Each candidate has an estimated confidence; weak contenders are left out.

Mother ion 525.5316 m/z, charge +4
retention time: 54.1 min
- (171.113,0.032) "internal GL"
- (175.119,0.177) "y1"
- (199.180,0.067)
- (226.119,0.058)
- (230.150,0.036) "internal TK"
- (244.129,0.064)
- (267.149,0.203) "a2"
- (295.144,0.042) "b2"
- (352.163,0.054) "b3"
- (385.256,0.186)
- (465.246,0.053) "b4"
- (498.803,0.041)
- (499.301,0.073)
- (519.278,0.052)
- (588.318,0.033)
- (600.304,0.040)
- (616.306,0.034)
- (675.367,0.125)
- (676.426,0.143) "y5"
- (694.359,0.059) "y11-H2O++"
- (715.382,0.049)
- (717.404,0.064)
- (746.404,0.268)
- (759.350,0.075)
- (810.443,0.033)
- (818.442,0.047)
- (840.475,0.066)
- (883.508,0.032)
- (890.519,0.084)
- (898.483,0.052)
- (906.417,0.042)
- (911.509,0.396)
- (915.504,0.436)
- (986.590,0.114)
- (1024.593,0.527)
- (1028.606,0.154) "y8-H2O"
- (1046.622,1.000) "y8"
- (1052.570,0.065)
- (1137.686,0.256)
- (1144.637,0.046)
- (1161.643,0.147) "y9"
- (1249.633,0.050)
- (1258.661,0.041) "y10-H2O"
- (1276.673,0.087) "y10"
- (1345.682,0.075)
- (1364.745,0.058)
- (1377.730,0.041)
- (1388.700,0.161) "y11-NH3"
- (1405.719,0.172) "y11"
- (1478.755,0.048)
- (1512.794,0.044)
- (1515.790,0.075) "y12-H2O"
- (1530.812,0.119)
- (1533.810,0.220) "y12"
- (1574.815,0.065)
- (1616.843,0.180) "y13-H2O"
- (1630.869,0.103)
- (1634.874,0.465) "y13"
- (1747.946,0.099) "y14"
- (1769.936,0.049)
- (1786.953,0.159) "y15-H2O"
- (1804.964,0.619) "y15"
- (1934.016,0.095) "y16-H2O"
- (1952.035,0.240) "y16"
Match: FFGLTKEDDVRDFVVRR, confident, 99%
Modifications: none; Elemental formula: C95H147N27O27; Calculated mass: 2098.0960 Da; Precursor mass error: +0.6 ppm; Taxon: Candida albicans; Observed mass: 2098.097 Da; Stretches of unproven order: V10-D12, F13-R16
Likely co-fragmented peptide: ILDKVTYTLHPTFANPIR, charge 4, m/z 525.55; its peaks: y3 (385.26); y4 (499.30); y6 (717.40); y8 (915.50); y9 (1052.57); y13 (1530.81)

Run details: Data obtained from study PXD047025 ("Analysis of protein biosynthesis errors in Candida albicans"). Sample: Candida albicans. Cleaved with trypsin. The data come from Q Exactive.